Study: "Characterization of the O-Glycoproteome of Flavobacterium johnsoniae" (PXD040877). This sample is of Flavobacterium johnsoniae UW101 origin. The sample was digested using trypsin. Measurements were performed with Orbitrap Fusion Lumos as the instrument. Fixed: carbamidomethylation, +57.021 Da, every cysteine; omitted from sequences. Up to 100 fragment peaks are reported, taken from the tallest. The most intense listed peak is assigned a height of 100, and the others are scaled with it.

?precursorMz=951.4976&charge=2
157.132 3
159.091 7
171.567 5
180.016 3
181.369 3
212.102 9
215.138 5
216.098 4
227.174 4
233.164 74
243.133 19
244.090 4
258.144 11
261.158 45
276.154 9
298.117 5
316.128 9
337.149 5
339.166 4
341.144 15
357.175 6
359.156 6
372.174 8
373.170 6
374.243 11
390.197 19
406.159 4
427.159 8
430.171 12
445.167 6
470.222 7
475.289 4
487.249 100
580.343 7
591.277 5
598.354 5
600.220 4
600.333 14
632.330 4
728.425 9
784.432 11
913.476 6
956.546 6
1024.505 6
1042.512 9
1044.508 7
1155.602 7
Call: FILEEWENLKIPNEK (prob. 99%)
Precursor error: -6.7 ppm | Backbone bonds with an ion: 8 of 14 | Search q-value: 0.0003 | Source protein: Molecular chaperone HSP90 family-like protein (Fjoh_2572, A5FGS4) | Organism: Flavobacterium johnsoniae
Fragment assignments: y4 = 487.249, a2 = 233.164, b2 = 261.158, int(LE) = 243.133, y3 = 390.197, int(PNE) = 341.144, y5 = 600.333, int(WEN) = 430.171, b3 = 374.243, y2-H2O = 258.144, y2 = 276.154, int(PN) = 212.102, int(EW) = 316.128, y6 = 728.425, int(EEW-H2O) = 427.159, int(LEE) = 372.174, y4-NH3 = 470.222, immonium W = 159.091, int(EEW) = 445.167, int(ENL) = 357.175, y3-NH3 = 373.170, int(EW-H2O) = 298.117, int(LE-CO) = 215.138, int(IL) = 227.174, b5 = 632.330, int(ENL-H2O) = 339.166, int(EN) = 244.090, int(EN-CO) = 216.098